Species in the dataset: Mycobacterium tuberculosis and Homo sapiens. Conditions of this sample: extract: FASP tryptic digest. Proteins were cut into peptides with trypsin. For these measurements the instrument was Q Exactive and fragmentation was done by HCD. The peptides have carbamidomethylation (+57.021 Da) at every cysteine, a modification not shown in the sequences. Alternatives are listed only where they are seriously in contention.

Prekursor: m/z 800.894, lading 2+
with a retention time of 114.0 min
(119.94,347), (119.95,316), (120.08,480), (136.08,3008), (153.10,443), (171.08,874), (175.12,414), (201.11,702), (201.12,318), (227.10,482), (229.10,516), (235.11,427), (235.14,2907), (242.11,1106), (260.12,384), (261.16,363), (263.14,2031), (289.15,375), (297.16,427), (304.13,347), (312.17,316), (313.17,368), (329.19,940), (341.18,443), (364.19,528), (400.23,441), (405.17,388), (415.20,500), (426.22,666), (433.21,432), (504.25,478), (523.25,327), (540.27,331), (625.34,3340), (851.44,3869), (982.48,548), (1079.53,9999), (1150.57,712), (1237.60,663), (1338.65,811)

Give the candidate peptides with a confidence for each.
YVTSAPMPEPQAPGR
Est. probability: 99%

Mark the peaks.
immonium Y: 136.08
y_1: 175.12
internal PM-CO: 201.11
internal VT: 201.12
internal PE: 227.10
internal PM: 229.10
a_2: 235.14
internal TSA-H2O: 242.11
internal TSA: 260.12
b_2: 263.14
internal PQA: 297.16
y_3-NH3: 312.17
y_3: 329.19
b_3: 364.19
y_4: 400.23
y_8^2: 426.22
b_4-H2O: 433.21
b_5-H2O: 504.25
internal PEPQA: 523.25
y_10^2: 540.27
y_6: 625.34
y_8: 851.44
y_9: 982.48
y_10: 1079.53
y_11: 1150.57
y_12: 1237.60
y_13: 1338.65